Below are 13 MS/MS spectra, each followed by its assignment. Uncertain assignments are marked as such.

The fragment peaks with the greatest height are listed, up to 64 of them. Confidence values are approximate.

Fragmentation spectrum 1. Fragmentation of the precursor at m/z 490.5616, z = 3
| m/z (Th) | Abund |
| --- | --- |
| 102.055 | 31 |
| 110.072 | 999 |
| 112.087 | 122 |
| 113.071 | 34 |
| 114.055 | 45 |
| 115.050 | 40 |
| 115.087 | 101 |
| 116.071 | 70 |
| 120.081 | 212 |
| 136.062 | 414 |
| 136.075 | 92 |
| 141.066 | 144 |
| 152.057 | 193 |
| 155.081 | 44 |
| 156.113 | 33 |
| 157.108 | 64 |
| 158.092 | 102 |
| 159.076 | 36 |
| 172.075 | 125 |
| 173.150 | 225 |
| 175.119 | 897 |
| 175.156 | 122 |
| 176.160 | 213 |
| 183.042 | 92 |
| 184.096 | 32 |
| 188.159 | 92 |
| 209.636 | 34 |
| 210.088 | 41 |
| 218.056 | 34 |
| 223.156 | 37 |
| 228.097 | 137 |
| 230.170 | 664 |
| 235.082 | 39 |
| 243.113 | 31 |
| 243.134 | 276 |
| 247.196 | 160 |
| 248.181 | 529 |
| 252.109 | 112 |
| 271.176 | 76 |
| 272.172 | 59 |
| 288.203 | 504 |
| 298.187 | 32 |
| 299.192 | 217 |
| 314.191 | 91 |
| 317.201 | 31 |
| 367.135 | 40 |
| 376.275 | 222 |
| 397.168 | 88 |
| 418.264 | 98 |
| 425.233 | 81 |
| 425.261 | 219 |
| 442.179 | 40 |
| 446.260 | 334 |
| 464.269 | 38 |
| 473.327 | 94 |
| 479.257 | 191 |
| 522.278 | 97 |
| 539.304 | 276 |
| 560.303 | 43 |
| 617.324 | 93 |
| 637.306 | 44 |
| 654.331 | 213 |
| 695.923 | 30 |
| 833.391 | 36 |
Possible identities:
  (+229.16)-S(+79.97)FNGTDNHIR (0.95)
Chemical formula: C56[13C]4H94N18[15N]O22P
Ions assigned: 110.072 is immonium H, 112.087 is immonium R-NH3, 120.081 is immonium F, 141.066 is internal GT-H2O, 157.108 is y_1-H2O, 158.092 is y_1-NH3, 159.076 is internal GT, 172.075 is internal NG, 175.119 is y_1, 230.170 is cleaved tag, 252.109 is internal NH, 271.176 is y_2-NH3, 288.203 is y_2, 367.135 is internal DNH, 397.168 is b_1, 425.261 is y_3, 446.260 is b_2-H3PO4, 522.278 is y_4-NH3, 539.304 is y_4, 560.303 is b_3-H3PO4, 617.324 is b_4-H3PO4, 637.306 is y_5-NH3, 654.331 is y_5, 833.391 is b_6-H3PO4

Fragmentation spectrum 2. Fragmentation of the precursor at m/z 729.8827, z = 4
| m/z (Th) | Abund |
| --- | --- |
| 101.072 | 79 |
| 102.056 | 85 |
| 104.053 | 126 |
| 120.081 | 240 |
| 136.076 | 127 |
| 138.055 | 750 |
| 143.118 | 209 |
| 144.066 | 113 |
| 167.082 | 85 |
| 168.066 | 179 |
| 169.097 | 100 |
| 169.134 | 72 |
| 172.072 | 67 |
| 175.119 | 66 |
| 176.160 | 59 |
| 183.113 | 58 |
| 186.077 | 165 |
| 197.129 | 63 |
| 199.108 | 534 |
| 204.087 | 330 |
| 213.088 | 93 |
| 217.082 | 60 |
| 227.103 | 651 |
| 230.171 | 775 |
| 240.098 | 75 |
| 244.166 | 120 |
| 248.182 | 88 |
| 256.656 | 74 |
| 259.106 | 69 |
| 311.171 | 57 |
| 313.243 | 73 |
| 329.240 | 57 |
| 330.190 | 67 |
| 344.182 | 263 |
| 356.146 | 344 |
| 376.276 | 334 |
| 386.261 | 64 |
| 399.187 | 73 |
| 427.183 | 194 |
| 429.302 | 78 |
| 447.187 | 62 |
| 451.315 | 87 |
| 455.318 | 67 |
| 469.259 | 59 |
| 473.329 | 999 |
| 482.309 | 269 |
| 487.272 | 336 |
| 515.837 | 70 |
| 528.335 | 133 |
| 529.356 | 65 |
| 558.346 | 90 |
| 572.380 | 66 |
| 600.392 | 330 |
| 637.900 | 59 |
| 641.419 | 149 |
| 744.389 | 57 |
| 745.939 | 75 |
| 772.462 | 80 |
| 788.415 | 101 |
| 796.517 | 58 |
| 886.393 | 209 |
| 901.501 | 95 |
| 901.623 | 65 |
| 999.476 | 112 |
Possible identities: unknown

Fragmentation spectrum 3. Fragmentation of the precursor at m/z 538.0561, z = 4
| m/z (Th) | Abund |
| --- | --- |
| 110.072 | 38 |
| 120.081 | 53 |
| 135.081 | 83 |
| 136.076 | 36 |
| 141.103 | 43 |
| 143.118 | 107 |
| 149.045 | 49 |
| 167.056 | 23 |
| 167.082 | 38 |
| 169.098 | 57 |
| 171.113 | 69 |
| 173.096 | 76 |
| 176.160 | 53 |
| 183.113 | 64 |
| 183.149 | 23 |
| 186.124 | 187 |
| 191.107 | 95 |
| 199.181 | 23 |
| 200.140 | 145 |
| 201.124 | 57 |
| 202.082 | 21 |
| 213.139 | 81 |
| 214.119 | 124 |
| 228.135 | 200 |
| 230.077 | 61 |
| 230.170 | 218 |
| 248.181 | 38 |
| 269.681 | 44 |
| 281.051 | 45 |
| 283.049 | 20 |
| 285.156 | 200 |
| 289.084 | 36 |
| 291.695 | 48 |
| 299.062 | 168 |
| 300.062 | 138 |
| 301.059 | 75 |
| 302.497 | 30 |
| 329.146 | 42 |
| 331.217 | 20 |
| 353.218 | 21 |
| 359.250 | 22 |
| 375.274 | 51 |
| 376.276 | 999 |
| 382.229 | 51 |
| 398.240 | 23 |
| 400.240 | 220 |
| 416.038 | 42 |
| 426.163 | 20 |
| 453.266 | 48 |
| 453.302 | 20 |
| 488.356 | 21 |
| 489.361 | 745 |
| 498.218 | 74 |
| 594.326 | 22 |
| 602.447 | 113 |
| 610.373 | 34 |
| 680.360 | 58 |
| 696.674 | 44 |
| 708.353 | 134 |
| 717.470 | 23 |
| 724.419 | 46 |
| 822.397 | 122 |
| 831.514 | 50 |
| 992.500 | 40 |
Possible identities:
  (+229.16)-TS(+79.97)PINLGLNVNDLLK(+229.16) (0.98)
Chemical formula: C87[13C]8H164N21[15N]2O30P
Ions assigned: 143.118 is internal LG-CO, 171.113 is internal LG, 186.124 is internal NV-CO, 200.140 is internal IN-CO, 202.082 is internal ND-CO, 214.119 is internal NV, 228.135 is internal IN, 230.077 is internal ND, 230.170 is cleaved tag, 285.156 is internal NLG, 329.146 is internal VND, 331.217 is b_1, 376.276 is y_1, 398.240 is internal INLG, 400.240 is b_2-H3PO4, 489.361 is y_2, 498.218 is b_2, 602.447 is y_3, 610.373 is b_4-H3PO4, 680.360 is a_4, 708.353 is b_4, 717.470 is y_4, 724.419 is b_5-H3PO4, 822.397 is b_5, 831.514 is y_5, 992.500 is b_7

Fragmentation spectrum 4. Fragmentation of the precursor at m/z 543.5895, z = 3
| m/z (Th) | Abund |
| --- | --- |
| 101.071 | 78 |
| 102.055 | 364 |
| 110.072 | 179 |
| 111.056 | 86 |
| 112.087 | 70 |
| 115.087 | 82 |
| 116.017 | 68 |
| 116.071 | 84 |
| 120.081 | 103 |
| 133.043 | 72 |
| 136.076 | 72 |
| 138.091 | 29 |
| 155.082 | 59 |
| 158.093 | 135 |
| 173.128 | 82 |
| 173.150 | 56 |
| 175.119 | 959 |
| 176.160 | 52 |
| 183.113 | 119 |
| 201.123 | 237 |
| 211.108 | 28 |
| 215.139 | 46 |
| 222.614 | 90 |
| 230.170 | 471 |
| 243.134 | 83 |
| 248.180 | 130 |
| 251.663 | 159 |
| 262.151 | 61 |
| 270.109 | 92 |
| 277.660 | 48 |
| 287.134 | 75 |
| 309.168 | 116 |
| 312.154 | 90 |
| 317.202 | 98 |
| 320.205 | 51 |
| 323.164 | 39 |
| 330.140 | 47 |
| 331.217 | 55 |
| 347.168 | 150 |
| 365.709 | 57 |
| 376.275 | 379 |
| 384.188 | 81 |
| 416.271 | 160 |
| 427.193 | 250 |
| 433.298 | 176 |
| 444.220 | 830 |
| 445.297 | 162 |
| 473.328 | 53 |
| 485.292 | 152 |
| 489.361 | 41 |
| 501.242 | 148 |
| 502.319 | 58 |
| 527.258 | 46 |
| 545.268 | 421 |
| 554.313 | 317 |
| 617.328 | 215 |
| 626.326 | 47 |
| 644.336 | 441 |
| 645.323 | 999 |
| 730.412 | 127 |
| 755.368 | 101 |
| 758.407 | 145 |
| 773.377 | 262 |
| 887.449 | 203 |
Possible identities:
  (+229.16)-SVS(+79.97)C(+57.02)IEVTPGDR (0.99)
Chemical formula: C61[13C]4H111N17[15N]O26PS
Ions assigned: 102.055 is immonium E, 112.087 is immonium R-NH3, 133.043 is immonium C(cam), 155.082 is internal PG, 158.093 is y_1-NH3, 173.128 is internal VT-CO, 175.119 is y_1, 183.113 is internal VT-H2O, 201.123 is internal VT, 215.139 is internal IE-CO, 222.614 is y_4++, 230.170 is cleaved tag, 243.134 is internal IE, 270.109 is internal PGD, 317.202 is b_1, 330.140 is y_3-NH3, 347.168 is y_3, 416.271 is b_2, 427.193 is y_4-NH3, 444.220 is y_4, 485.292 is b_3-H3PO4, 527.258 is y_5-H2O, 545.268 is y_5, 626.326 is y_6-H2O, 644.336 is y_6, 645.323 is b_4-H3PO4, 755.368 is y_7-H2O, 758.407 is b_5-H3PO4, 773.377 is y_7, 887.449 is b_6-H3PO4

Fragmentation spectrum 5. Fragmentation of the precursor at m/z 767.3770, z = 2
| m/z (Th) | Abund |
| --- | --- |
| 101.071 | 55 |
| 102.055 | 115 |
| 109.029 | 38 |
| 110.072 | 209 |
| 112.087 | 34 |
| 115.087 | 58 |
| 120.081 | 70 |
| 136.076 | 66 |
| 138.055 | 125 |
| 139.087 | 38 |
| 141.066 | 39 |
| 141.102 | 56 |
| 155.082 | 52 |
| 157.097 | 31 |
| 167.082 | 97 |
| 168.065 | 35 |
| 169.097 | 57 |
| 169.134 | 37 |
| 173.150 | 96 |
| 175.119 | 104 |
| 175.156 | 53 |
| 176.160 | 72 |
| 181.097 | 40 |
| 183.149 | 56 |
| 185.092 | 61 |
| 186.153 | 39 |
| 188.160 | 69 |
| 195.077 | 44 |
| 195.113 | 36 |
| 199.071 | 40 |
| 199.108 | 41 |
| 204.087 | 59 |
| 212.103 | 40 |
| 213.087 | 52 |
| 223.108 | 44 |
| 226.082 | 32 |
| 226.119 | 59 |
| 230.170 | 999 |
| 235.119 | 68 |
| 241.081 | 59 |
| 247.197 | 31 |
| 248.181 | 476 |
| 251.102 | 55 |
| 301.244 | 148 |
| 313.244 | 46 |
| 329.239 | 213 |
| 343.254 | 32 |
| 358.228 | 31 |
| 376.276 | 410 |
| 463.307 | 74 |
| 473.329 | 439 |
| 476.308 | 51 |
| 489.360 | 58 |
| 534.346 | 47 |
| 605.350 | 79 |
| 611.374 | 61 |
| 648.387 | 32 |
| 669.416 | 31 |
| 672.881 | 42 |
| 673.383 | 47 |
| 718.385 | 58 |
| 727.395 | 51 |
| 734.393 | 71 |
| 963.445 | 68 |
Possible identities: unknown

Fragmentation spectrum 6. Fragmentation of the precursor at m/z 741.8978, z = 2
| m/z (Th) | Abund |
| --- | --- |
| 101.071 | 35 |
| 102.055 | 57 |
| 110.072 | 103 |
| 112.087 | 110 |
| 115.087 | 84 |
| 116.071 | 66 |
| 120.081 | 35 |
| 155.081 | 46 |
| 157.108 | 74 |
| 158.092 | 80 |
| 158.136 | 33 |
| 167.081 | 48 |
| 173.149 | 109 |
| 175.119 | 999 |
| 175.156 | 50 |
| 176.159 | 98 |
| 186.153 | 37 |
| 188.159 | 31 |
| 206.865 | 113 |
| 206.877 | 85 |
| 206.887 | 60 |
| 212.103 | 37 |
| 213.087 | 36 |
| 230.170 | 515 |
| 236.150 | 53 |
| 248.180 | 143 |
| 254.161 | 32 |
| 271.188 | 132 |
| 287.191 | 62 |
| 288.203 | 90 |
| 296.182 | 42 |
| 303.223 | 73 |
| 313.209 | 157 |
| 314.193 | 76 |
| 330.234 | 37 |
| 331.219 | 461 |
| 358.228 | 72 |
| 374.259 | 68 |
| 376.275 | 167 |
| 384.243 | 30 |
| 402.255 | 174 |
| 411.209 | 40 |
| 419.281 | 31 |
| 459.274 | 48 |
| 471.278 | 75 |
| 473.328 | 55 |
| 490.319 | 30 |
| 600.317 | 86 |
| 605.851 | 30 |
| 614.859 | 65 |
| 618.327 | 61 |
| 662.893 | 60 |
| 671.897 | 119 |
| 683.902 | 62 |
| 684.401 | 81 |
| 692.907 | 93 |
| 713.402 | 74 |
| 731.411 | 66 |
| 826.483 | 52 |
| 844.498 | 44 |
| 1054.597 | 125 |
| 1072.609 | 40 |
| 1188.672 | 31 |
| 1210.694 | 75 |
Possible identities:
  (+229.16)-TAS(+79.97)ELLLDRR (0.55)
  (+229.16)-T(+79.97)ASELLLDRR (0.45)
Ions assigned, assuming the first: 102.055 is immonium E, 112.087 is immonium R-NH3, 157.108 is y_1-H2O, 158.092 is y_1-NH3, 175.119 is y_1, 230.170 is cleaved tag, 303.223 is a_1, 313.209 is y_2-H2O, 314.193 is y_2-NH3, 331.219 is b_1, 374.259 is a_2, 384.243 is b_2-H2O, 402.255 is b_2, 471.278 is b_3-H3PO4, 600.317 is b_4-H3PO4, 605.851 is b_9-H3PO4++, 692.907 is precursor-H3PO4++, 713.402 is b_5-H3PO4, 826.483 is b_6-H3PO4, 1054.597 is b_8-H3PO4, 1210.694 is b_9-H3PO4

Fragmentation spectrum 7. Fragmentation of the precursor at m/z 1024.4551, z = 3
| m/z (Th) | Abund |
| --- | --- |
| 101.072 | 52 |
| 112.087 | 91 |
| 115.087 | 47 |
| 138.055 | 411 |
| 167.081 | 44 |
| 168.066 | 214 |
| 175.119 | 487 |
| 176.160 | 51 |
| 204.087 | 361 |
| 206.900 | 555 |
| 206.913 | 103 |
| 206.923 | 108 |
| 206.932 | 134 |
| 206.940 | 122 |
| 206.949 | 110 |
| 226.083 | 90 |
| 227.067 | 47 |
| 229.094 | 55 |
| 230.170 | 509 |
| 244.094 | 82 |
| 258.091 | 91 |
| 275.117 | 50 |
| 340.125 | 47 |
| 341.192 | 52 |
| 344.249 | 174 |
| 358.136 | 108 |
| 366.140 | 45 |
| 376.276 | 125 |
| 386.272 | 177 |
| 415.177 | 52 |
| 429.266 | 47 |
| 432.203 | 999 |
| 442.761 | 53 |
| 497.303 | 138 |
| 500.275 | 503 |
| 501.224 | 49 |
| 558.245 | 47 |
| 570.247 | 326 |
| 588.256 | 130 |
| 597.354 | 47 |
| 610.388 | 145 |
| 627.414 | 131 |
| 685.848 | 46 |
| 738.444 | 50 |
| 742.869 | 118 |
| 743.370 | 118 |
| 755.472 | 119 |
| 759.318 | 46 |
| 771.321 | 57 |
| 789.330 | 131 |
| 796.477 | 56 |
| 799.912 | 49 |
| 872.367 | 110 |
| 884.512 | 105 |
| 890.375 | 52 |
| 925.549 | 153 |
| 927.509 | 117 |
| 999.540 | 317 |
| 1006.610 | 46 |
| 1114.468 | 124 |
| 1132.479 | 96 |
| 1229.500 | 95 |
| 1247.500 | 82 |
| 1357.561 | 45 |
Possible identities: unknown

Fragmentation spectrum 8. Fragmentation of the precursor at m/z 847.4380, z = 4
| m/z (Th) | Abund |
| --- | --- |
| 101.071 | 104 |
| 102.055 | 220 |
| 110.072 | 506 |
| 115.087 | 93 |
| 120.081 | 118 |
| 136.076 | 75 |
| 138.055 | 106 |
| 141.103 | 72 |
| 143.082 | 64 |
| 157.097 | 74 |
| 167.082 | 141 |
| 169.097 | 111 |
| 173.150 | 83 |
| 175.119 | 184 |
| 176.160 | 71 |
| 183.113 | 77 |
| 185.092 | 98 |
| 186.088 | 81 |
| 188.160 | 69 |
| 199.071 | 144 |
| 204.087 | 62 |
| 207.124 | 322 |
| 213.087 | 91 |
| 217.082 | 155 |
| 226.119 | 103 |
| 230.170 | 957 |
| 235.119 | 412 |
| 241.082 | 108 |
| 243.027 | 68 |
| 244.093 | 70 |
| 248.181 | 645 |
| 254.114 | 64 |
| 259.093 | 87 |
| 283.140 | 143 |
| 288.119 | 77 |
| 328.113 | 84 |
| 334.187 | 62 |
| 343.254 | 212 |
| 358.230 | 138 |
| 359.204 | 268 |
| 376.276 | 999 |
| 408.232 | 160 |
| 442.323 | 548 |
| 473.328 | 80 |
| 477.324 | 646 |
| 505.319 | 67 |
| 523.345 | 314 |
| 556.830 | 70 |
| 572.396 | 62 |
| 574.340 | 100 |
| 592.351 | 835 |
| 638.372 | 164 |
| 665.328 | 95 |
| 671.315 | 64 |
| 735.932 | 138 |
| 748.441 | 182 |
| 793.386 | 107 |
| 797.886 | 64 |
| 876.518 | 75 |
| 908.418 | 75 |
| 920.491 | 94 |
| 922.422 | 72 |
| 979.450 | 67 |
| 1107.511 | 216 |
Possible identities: none found

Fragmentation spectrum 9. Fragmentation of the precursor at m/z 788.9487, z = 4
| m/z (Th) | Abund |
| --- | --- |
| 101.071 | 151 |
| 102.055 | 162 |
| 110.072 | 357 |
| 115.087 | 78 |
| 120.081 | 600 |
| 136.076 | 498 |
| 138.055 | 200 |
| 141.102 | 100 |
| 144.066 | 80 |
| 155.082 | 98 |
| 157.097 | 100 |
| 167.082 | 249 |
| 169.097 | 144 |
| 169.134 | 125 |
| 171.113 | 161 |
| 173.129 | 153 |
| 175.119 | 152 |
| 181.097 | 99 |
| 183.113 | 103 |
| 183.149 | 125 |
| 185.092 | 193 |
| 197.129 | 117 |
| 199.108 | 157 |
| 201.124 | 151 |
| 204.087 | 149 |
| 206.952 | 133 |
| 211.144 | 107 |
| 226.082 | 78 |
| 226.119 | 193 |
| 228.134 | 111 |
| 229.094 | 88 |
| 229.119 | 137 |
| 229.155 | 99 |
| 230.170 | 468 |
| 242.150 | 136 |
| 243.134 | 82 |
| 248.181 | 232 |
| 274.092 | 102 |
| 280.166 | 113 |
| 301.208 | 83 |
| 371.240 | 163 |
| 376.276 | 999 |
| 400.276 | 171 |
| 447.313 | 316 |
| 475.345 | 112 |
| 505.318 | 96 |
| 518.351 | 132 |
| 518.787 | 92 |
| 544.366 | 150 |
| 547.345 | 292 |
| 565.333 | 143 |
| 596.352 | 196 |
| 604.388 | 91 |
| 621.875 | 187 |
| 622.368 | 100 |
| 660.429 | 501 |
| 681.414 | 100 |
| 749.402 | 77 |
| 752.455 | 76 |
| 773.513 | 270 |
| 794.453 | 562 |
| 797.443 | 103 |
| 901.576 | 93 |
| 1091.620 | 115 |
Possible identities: unknown

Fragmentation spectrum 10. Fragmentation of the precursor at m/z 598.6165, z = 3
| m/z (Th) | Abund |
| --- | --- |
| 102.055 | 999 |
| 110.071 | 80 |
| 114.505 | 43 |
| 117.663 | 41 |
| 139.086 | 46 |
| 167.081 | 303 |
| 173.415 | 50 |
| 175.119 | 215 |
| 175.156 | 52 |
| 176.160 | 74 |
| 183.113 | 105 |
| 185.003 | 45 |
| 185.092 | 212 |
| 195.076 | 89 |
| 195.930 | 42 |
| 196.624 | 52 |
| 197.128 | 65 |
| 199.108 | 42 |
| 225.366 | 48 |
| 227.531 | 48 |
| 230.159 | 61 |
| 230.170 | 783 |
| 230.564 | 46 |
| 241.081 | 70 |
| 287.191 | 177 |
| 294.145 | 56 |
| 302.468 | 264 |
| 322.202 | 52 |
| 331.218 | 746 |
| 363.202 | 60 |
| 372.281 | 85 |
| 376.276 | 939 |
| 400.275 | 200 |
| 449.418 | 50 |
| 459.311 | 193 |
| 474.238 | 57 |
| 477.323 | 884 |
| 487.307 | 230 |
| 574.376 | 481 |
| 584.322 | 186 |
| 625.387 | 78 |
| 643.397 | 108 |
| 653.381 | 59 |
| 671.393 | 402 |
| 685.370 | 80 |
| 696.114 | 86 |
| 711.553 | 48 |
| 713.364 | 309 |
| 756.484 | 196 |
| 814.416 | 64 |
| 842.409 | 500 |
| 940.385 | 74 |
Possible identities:
  (+229.16)-TPSS(+79.97)EEIS(+79.97)PTK(+229.16) (0.50)
  (+229.16)-TPS(+79.97)SEEIS(+79.97)PTK(+229.16) (0.45)
Ions assigned, assuming the first: 102.055 is immonium E, 167.081 is internal PS-H2O, 185.092 is internal PS, 199.108 is internal PT, 230.159 is y_2-H2O++, 230.170 is cleaved tag, 322.202 is y_4-H3PO4++, 331.218 is b_1, 376.276 is y_1, 400.275 is a_2, 459.311 is y_2-H2O, 477.323 is y_2, 487.307 is a_3, 574.376 is y_3, 584.322 is b_4-H3PO4, 643.397 is y_4-H3PO4, 713.364 is b_5-H3PO4, 756.484 is y_5-H3PO4, 842.409 is b_6-H3PO4, 940.385 is b_6

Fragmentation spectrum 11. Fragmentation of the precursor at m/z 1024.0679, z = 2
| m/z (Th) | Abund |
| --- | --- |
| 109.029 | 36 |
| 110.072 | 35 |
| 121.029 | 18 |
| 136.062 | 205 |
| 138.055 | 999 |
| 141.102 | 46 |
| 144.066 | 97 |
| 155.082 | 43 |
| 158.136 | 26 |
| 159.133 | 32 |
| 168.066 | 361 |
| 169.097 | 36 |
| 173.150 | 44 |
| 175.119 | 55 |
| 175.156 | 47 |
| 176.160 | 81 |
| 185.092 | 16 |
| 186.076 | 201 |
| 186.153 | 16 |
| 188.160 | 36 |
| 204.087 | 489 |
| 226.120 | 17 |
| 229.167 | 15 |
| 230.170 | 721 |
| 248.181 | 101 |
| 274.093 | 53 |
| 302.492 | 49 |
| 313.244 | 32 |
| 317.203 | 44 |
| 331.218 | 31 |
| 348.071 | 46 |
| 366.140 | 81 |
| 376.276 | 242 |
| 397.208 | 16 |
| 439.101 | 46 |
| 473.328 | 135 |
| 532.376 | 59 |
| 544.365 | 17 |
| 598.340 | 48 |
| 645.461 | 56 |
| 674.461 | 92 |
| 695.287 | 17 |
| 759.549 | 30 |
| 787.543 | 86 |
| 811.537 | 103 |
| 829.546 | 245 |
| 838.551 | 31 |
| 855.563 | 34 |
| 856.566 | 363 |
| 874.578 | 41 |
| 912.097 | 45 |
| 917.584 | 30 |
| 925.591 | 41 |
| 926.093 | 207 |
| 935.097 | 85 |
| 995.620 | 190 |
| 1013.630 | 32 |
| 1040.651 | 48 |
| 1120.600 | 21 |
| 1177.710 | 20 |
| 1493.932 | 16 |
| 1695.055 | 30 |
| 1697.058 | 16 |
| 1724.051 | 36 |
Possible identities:
  (+229.16)-SK(+229.16)LS(+79.97)PS(+79.97)PSLRK(+229.16) (0.90)
  (+229.16)-SK(+229.16)LS(+79.97)PSPS(+79.97)LRK(+229.16) (0.05)
Chemical formula: C76[13C]12H156N19[15N]3O28P2
Ions assigned, assuming the first: 230.170 is cleaved tag, 317.203 is b_1, 376.276 is y_1, 532.376 is y_2, 645.461 is y_3, 674.461 is b_2, 759.549 is a_3, 787.543 is b_3, 811.537 is y_5-H2O, 829.546 is y_5, 856.566 is b_4-H3PO4, 995.620 is y_7-H3PO4

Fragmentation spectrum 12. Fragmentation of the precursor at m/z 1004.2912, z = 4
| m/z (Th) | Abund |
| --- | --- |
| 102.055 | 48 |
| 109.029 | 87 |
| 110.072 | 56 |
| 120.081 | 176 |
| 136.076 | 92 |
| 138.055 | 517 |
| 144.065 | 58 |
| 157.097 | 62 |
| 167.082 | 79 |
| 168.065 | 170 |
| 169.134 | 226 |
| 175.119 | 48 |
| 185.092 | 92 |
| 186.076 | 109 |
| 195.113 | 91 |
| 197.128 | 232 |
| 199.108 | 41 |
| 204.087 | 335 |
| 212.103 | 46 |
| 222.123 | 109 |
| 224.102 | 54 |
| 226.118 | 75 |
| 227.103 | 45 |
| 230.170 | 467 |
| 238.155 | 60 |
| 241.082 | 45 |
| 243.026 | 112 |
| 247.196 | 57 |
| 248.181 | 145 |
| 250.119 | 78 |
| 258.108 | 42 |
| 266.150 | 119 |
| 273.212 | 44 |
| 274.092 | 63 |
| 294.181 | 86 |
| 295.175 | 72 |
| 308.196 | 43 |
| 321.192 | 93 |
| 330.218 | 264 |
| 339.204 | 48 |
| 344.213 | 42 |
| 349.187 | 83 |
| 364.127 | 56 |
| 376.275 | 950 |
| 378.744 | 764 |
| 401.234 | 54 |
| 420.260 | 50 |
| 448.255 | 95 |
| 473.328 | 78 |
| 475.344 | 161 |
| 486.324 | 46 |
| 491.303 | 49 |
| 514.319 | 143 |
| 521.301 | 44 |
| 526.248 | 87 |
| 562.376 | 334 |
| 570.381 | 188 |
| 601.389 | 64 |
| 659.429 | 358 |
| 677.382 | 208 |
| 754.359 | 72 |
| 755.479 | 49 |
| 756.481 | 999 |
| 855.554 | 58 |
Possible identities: no peptide assigned

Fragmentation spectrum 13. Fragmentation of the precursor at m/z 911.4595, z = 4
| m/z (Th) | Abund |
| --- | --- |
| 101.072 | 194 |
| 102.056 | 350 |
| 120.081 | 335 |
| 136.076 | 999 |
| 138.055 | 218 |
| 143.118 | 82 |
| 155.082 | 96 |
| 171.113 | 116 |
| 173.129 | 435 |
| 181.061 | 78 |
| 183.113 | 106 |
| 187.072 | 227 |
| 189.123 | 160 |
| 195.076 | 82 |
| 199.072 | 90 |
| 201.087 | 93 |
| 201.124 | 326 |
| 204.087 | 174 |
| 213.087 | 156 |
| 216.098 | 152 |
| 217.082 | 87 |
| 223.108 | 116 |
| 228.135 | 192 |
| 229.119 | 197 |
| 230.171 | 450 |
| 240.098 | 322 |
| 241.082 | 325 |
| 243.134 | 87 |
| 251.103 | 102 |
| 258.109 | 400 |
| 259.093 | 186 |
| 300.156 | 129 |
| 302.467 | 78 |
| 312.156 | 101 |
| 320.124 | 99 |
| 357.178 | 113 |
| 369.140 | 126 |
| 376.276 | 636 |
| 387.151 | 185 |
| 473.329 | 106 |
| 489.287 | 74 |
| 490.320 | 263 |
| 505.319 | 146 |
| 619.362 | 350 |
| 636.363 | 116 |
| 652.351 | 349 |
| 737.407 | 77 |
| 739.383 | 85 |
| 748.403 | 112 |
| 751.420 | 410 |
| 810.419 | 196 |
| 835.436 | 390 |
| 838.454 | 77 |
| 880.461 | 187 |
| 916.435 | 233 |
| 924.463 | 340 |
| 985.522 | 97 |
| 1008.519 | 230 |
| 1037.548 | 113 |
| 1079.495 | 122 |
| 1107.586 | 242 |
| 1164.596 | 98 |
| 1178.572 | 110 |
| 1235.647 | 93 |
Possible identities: no peptide assigned

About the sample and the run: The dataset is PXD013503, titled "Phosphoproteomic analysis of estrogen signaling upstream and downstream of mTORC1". Source organism: Homo sapiens. Tandem mass spectra were obtained on Q Exactive.